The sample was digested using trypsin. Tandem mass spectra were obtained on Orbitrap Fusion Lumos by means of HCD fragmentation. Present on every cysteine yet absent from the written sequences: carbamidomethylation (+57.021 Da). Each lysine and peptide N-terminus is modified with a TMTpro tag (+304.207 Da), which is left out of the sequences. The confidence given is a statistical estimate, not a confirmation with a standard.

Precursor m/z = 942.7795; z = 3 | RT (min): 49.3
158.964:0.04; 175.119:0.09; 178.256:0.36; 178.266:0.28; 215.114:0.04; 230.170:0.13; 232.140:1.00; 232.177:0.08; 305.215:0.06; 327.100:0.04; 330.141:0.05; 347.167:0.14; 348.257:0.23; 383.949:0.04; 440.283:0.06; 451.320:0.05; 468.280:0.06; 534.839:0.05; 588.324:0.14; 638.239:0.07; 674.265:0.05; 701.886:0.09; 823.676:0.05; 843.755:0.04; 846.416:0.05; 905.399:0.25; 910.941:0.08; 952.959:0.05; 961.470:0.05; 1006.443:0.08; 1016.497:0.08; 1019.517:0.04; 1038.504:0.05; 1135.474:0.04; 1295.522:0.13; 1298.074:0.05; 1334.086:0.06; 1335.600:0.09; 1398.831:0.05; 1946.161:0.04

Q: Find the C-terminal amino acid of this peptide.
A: Arginine (R).

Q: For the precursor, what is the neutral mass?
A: That works out to 2825.317 Da: (m/z − 1.00728) × 3.

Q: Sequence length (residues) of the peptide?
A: Its length is 18 residues.

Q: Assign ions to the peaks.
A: 175.119 is y1, 232.140 is y2, 347.167 is y3, 638.239 is y5, 905.399 is y8, 1006.443 is y9, 1135.474 is y10, 1295.522 is y11, 468.280 is b1, 588.324 is b4(2+), 701.886 is b6(2+), 846.416 is b8(2+), 910.941 is b9(2+), 961.470 is b10(2+), 1038.504 is b12(2+), 215.114 is y2-NH3, 330.141 is y3-NH3, 952.959 is b10-NH3(2+), 440.283 is a1, 674.265 is int(PGICMN[+0.9840]), 305.215 is tag ion

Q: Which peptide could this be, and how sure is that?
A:
  YCKDINECETPGICMN[+0.9840]GR	0.99

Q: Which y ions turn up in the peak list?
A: y1, y2, y3, y5, y8, y9, y10 and y11.

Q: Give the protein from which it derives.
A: Fibrillin-1 (Fbn1, Q61554), residues 612 to 629.

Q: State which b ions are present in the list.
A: b1, b4, b6, b8, b9, b10 and b12.